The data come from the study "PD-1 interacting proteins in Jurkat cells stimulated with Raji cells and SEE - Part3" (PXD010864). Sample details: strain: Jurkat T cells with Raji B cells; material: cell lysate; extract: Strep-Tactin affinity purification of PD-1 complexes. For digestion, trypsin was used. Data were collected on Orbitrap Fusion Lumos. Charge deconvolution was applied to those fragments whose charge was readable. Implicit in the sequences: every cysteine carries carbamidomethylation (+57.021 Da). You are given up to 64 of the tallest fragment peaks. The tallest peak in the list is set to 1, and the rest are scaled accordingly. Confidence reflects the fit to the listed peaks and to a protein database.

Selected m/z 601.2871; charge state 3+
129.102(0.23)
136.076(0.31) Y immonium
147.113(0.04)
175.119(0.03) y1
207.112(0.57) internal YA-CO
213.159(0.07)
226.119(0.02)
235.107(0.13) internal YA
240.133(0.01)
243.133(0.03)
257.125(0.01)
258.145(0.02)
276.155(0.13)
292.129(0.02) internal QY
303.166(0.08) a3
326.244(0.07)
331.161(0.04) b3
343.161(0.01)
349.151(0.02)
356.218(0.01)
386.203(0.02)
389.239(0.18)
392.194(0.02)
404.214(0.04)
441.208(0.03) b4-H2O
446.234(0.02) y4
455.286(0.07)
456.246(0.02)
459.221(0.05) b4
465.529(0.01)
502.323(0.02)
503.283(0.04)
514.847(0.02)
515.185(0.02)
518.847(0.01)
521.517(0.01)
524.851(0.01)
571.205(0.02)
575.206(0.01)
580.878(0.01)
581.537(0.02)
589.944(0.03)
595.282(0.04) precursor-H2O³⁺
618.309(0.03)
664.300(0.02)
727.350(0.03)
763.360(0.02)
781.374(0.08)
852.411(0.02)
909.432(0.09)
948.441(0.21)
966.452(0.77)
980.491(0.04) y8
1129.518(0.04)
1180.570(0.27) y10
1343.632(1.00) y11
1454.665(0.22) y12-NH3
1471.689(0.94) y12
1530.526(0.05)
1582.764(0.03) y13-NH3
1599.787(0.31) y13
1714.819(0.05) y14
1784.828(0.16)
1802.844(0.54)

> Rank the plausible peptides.
SDKQYAENYTRPSSR
Chance of being right: 0.99
Runners-up: -

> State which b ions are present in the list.
b3 and b4.

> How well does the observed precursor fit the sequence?
The computed m/z is 601.2870; the error is therefore +0.2 ppm.

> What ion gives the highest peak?
The peak at m/z 1343.632 comes from y11, that is, the last 11 residues (YAENYTRPSSR), charge 1+.